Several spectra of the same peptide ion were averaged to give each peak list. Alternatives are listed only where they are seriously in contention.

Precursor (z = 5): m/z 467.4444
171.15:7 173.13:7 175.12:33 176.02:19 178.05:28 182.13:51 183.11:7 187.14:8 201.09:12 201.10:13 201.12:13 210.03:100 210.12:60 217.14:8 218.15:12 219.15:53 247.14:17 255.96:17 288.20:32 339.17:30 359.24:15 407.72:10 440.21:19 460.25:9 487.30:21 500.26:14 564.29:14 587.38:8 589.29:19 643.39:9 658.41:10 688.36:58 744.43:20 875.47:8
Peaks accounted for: 175.12 = y1; 288.20 = y2; 359.24 = y3; 407.72 = b8²⁺; 487.30 = y4; 500.26 = b10²⁺; 564.29 = b11²⁺; 643.39 = y6; 744.43 = y7; 875.47 = y8
Proposed peptides:
* LAHHVAQGANQYAPMTGVQALR, 0.90
Intensity explained: 23%; Backbone bonds with an ion: 10 of 21; Protein: Methionine aminotransferase (ybdL, P77806); Protein's organism: Escherichia coli; Residues the ladder does not order: L1-G8, A9-N10, Y12-P14, G17-V18

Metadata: The biological source of the sample is Escherichia coli. Fragmentation used: HCD.